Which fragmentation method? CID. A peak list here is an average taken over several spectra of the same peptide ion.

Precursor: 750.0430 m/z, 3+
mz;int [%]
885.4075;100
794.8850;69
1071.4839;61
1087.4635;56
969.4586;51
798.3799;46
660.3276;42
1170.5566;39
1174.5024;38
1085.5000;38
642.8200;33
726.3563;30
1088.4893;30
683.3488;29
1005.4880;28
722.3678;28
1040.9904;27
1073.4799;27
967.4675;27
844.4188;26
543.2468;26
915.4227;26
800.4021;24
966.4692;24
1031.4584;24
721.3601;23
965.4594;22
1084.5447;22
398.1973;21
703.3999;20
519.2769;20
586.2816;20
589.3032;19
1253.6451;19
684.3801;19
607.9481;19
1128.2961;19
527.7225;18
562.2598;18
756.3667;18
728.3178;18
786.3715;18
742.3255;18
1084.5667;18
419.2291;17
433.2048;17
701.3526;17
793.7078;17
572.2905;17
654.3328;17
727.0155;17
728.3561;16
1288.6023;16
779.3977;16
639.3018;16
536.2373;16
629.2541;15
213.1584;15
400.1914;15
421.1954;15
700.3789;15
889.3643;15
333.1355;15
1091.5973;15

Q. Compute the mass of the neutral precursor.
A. Subtract 1.00728 from the m/z and multiply the result by 3: 2247.107 Da.

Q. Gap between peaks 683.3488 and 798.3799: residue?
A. The observed gap, 115.0311, agrees with the residue mass of aspartate (D), 115.0269.

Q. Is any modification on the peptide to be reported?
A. None to report.

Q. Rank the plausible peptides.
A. APAASYVFGTIVWSDGSHQVR (near certain)

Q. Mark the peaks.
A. 683.3488 = y6, 798.3799 = y7 +D, 885.4075 = y8 +S, 1071.4839 = y9 +W, 536.2373 = y9^2+, 1170.5566 = y10 +V, 721.3601 = y13^2+ +GTI, 794.8850 = y14^2+ +F, 844.4188 = y15^2+ +V, 969.4586 = y17^2+ +SY, 726.3563 = y20^3+ +PAA, 398.1973 = b5, 660.3276 = b7 +YV, 965.4594 = b10 +FGT, 786.3715 = y14-NH3^2+, 543.2468 = b6-H2O, 419.2291 = int FGTI, 421.1954 = int ASYV, 966.4692 = b10 isotope, 967.4675 = b10 2nd isotope